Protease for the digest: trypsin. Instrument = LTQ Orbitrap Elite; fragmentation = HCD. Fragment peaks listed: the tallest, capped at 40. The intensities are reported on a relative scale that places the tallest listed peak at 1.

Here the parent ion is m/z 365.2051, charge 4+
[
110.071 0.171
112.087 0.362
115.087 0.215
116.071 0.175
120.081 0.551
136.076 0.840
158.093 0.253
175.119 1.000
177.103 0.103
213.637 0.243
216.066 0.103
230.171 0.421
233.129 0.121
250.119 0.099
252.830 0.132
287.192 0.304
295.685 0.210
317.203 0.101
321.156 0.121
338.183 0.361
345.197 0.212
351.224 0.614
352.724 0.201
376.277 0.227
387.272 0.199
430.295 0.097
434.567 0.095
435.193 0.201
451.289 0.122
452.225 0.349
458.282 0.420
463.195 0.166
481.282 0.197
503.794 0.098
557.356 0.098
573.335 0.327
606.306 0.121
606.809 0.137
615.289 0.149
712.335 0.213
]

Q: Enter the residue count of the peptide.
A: 9 amino acid residues.

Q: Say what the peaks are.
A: 175.119 y1 +R, 338.183 y2 +Y, 452.225 y3 +N, 615.289 y4 +Y, 287.192 b1 +[TMT6plex]-G, 295.685 b3++ +FR, 503.794 b6++ +RPY, 158.093 y1-NH3, 321.156 y2-NH3, 573.335 b3-NH3, 112.087 immonium R-NH3, 120.081 immonium F, 136.076 immonium Y, 230.171 tag ion

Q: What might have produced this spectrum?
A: [TMT6plex]-GFRRPYNYR
Confidence: firm